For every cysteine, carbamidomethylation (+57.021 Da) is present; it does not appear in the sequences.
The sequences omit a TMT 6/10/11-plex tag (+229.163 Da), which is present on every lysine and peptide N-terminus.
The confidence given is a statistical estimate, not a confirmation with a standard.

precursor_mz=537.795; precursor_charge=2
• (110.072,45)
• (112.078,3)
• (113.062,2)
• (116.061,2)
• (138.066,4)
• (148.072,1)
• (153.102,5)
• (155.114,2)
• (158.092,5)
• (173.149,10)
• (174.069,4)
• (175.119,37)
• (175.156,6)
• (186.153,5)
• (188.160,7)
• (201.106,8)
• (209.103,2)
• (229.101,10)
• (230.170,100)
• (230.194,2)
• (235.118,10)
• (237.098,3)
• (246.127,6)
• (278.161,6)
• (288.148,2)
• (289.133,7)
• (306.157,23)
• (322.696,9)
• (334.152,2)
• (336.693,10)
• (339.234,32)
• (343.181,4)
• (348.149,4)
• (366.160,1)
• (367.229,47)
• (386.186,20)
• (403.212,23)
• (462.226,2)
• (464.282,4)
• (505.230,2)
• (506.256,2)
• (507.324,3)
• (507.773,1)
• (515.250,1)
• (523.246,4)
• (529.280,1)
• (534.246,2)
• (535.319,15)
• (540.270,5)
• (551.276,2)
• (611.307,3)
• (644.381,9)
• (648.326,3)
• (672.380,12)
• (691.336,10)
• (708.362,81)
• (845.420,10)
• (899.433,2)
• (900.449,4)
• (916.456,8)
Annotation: 175.12 [y1 +R], 306.16 [y2 +M], 403.21 [y3 +P], 540.27 [y4 +H], 611.31 [y5 +A], 708.36 [y6 +P], 367.23 [b1 +H], 464.28 [b2 +P], 535.32 [b3 +A], 672.38 [b4 +H], 336.69 [b4²⁺], 158.09 [y1-NH3], 288.15 [y2-H2O], 289.13 [y2-NH3], 386.19 [y3-NH3], 523.25 [y4-NH3], 691.34 [y6-NH3], 339.23 [a1], 507.32 [a3], 644.38 [a4], 529.28 [precursor-NH3²⁺], 201.11 [PM-CO internal], 209.10 [AH internal], 229.10 [PM internal], 235.12 [HP internal], 366.16 [HPM internal], 534.25 [PAHPM internal], 110.07 [imm H], 230.17 [cleaved tag]
Rank 1: HPAHPMR, very strong
Calculated mass: 1073.5756 Da | Matched intensity: 81% | Bonds covered: 6 of 6 | Protein match: Plectin (PLEC, Q15149) | Neutral mass: 1073.575 Da

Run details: Sample species: Homo sapiens. Sample details: material: secretome (cell culture supernatant). The enzyme used for digestion was trypsin. Spectrometer: Q Exactive.